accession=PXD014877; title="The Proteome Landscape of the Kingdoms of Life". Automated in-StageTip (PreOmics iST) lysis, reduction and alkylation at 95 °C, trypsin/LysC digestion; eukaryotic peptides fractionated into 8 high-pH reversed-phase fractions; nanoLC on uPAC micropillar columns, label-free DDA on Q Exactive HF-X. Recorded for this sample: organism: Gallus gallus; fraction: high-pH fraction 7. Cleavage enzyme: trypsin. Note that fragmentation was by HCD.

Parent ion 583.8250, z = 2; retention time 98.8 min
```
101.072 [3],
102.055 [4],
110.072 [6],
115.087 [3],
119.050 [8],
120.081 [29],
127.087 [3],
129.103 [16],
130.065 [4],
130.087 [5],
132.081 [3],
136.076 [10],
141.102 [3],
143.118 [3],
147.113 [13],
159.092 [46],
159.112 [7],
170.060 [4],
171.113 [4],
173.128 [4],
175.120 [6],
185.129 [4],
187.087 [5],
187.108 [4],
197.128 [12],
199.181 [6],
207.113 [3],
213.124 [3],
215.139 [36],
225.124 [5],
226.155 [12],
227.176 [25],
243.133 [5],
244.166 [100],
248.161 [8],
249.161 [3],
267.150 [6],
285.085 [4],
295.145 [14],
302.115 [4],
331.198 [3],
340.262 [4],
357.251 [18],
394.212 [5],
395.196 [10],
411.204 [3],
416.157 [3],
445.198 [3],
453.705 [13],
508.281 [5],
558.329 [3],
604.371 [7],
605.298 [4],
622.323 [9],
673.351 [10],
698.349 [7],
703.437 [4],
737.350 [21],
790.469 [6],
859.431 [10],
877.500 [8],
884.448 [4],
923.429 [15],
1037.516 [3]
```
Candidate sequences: {"AAFSSVGSVITK": "90%"}
Modified residues: none
Calculated mass: 1165.6343 Da
Share of listed intensity explained: 16%
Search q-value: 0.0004
Precursor neutral mass: 1165.635 Da
Order not shown by the fragments: A1-F3, G7-I10
Explained peaks:
ion	m/z
imm. F	120.08
y(1)-H2O	129.10
y(1)	147.11
y(2)	248.16
y(9)	877.50
y(6)	604.37
y(8)	790.47
y(1)-NH3	130.09
y(7)	703.44
a(2)	115.09